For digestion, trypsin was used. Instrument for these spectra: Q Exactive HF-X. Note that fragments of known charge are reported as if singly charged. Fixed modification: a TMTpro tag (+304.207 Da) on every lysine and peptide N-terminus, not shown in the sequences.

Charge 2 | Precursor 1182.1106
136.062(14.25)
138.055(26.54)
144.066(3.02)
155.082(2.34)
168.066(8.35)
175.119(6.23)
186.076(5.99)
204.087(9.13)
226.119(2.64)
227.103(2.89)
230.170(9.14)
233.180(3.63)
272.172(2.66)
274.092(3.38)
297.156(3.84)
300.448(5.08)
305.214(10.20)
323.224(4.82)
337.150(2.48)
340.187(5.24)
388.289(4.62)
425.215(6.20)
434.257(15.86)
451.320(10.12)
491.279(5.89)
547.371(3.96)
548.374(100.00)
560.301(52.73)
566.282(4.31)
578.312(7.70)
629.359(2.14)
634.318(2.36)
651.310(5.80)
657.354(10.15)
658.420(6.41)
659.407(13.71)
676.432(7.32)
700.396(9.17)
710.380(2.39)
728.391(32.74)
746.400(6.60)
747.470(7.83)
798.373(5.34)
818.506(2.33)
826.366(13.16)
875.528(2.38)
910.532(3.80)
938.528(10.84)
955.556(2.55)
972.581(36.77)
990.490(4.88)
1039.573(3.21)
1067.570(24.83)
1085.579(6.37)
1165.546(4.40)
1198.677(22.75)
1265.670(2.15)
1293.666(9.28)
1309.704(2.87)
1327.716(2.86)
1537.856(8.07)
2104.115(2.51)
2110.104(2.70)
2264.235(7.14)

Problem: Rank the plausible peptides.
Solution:
- EGS(ph)PAPLEPEPGAAQPK	high

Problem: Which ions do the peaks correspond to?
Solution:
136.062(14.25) ?
138.055(26.54) ?
144.066(3.02) ?
155.082(2.34) internal-PG
168.066(8.35) ?
175.119(6.23) ?
186.076(5.99) ?
204.087(9.13) ?
226.119(2.64) internal-QP
227.103(2.89) internal-EP
230.170(9.14) ?
233.180(3.63) ?
272.172(2.66) ?
274.092(3.38) ?
297.156(3.84) internal-AQP
300.448(5.08) ?
305.214(10.20) whole tag
323.224(4.82) ?
337.150(2.48) ?
340.187(5.24) internal-PLE
388.289(4.62) ?
425.215(6.20) internal-PGAAQ
434.257(15.86) b1
451.320(10.12) y1
491.279(5.89) b2
547.371(3.96) ?
548.374(100.00) y2
560.301(52.73) b3-H3PO4
566.282(4.31) internal-PLEPE
578.312(7.70) ?
629.359(2.14) ?
634.318(2.36) ?
651.310(5.80) ?
657.354(10.15) b4-H3PO4
658.420(6.41) y3-H2O
659.407(13.71) y3-NH3
676.432(7.32) y3
700.396(9.17) ?
710.380(2.39) ?
728.391(32.74) b5-H3PO4
746.400(6.60) ?
747.470(7.83) y4
798.373(5.34) a5
818.506(2.33) y5
826.366(13.16) b5
875.528(2.38) y6
910.532(3.80) ?
938.528(10.84) b7-H3PO4
955.556(2.55) y7-NH3
972.581(36.77) y7
990.490(4.88) ?
1039.573(3.21) ?
1067.570(24.83) b8-H3PO4
1085.579(6.37) ?
1165.546(4.40) b8
1198.677(22.75) y9
1265.670(2.15) ?
1293.666(9.28) b10-H3PO4
1309.704(2.87) y10-H2O
1327.716(2.86) y10
1537.856(8.07) y12
2104.115(2.51) ?
2110.104(2.70) ?
2264.235(7.14) ?

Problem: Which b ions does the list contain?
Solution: b1, b2, b5 and b8.

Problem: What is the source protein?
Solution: Forkhead box protein K2 (FOXK2, Q01167), residues 396 to 412.

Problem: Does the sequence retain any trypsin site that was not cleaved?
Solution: It has none.

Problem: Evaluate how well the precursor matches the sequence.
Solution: Theoretical m/z 1182.1106; mass error 0.0 ppm.